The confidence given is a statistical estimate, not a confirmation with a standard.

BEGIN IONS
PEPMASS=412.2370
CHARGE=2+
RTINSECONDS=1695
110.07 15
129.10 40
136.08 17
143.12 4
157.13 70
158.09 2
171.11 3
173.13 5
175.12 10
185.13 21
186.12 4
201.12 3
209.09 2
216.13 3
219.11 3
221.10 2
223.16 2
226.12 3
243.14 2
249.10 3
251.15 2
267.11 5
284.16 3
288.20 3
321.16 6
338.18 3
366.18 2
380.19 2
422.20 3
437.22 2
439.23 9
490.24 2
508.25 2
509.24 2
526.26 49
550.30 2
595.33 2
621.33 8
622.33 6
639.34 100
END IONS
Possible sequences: {"AILSTYR": 0.99}
PTMs: none
Formula: C37H62N10O11
Monoisotopic mass: 822.4600 Da
Precursor mass error: -0.6 ppm
Backbone bonds with an ion: 5 of 6
Protein match: Lysyl oxidase homolog 2 (LOXL2, Q9Y4K0)
Species: Homo sapiens
Measured neutral mass: 822.459 Da
Residues the ladder does not order: A1-I2
Fragment matches:
136.08,imm Y
157.13,a2
158.09,y1-NH3
173.13,int LS-CO
175.12,y1
185.13,b2
201.12,int LS
321.16,y2-NH3
338.18,y2
422.20,y3-NH3
439.23,y3
508.25,y4-H2O
509.24,y4-NH3
526.26,y4
621.33,y5-H2O
639.34,y5

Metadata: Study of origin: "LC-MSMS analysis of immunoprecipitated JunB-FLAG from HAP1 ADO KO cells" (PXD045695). In terms of species, the sample is from Homo sapiens. Protein cleavage by trypsin. Fragmentation: HCD; instrument: Orbitrap Eclipse.